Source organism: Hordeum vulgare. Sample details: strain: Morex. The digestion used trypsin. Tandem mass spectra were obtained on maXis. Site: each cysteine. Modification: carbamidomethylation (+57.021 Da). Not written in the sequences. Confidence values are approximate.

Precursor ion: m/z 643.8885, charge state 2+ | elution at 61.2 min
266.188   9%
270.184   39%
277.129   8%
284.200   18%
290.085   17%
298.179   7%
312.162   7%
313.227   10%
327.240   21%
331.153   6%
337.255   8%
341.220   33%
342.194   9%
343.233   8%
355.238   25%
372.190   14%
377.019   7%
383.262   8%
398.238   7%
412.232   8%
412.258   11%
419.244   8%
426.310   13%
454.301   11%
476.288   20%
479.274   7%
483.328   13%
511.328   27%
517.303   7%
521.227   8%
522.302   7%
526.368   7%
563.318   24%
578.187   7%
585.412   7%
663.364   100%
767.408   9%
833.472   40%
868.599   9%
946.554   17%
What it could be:
- AVVALGIPFFPR: confident
Precursor mass error: +6.0 ppm
Share of listed intensity explained: 55%
Cleavages seen: 6 of 11
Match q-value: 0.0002
Neutral mass: 1285.762 Da
Order not shown by the fragments: A1-V3, P8-F9, F10-R12
Annotation:
mz,ion
270.184,b3
284.200,internal-VAL
313.227,a4
341.220,b4
355.238,internal-ALGI
419.244,y3
426.310,a5
454.301,b5
511.328,b6
663.364,y5
833.472,y7
946.554,y8